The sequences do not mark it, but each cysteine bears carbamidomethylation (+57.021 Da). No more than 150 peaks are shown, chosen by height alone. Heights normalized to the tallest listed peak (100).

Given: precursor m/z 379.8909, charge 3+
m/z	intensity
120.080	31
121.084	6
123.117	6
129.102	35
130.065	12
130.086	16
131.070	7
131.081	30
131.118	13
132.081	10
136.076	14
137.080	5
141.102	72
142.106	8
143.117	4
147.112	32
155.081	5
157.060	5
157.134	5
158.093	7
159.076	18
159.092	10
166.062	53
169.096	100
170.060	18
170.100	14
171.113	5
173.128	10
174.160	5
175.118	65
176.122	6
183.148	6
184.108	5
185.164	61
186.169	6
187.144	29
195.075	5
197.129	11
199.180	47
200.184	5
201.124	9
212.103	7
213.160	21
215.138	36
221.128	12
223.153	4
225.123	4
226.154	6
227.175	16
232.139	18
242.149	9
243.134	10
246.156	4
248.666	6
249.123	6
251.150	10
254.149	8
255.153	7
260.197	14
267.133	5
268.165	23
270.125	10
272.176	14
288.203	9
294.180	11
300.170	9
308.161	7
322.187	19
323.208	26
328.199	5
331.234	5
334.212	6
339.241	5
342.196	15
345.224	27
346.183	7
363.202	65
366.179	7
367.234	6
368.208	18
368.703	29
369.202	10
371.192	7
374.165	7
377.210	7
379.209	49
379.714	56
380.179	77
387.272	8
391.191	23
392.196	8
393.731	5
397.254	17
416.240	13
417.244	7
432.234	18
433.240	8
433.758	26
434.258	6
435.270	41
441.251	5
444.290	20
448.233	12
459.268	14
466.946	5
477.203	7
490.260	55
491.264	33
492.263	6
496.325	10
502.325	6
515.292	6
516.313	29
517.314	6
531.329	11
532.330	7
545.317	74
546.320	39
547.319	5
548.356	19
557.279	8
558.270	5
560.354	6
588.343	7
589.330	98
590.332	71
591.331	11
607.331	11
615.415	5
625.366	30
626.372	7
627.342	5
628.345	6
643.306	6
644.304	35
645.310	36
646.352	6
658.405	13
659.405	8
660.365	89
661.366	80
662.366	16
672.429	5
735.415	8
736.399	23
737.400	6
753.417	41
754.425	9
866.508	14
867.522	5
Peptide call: GTILQEVHLK
Certainty: almost certain, 99%
Modifications: none; Chemical formula: C51H88N14O15; Calculated mass: 1136.6554 Da; Error: -3.9 ppm; Intensity explained: 15%; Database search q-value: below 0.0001; Neutral mass: 1136.651 Da
Peak labels: y1-H2O 129.102, y1-NH3 130.086, a2 131.081, y1 147.112, b2 159.076, y4^2+ 248.666, b3-H2O 254.149, y2 260.197, b4-H2O 367.234, y6-H2O^2+ 368.208, y6-NH3^2+ 368.703, y6-NH3^2+ isotope 369.202, y3 397.254, y7^2+ 433.758, y7^2+ isotope 434.258, y4 496.325, y5 625.366, y5 isotope 626.372, y6-H2O 735.415, y6-NH3 736.399, y6-NH3 isotope 737.400, y6 753.417, y6 isotope 754.425, y7 866.508

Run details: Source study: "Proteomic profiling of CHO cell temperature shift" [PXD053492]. Taxon: Cricetulus griseus. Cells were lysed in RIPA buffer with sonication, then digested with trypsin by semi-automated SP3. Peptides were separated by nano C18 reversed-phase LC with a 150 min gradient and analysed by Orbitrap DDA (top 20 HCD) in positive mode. Enzymatic digestion was performed using trypsin. Mass spectrometer: Orbitrap Eclipse. Fragmentation method: HCD.